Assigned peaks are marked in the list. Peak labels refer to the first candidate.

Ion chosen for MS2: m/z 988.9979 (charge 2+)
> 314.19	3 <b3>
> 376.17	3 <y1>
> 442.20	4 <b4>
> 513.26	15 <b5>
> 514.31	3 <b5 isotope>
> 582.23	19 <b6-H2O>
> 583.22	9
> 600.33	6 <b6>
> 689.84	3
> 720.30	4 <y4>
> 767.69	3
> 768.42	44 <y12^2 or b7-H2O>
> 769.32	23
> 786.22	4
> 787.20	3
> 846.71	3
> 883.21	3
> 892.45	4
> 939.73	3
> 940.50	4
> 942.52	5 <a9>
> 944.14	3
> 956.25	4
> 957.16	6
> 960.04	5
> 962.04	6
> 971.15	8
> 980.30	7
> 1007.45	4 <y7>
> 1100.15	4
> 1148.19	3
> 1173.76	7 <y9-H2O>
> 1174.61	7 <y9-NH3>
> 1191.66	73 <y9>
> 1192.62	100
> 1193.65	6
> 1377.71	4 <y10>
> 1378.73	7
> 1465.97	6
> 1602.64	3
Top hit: (+42.01)-SAIQASWPSGTEC(+57.02)IAK(+229.16)
P(correct): 0.99
Elemental formula: C83[13C]4H138N21[15N]O28S | Error: -3.2 ppm | Matched intensity: 47% | Bond coverage: 8 of 15 | Organism: Rattus norvegicus | Neutral mass: 1975.981 Da | Order taken from the database: S1-I3, P8-S9, G10-E12, C13-A15

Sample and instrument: Species sampled: Rattus norvegicus. Sample details: strain: Han Wistar (RjHan:WI); time: 12 weeks on diet; diet: CDAA and CSAA animals mixed in one TMT plex. Proteins were cut into peptides with trypsin. MS instrument: Orbitrap Fusion Lumos | fragmentation: CID. Expect fragment mass errors of up to 0.5 m/z.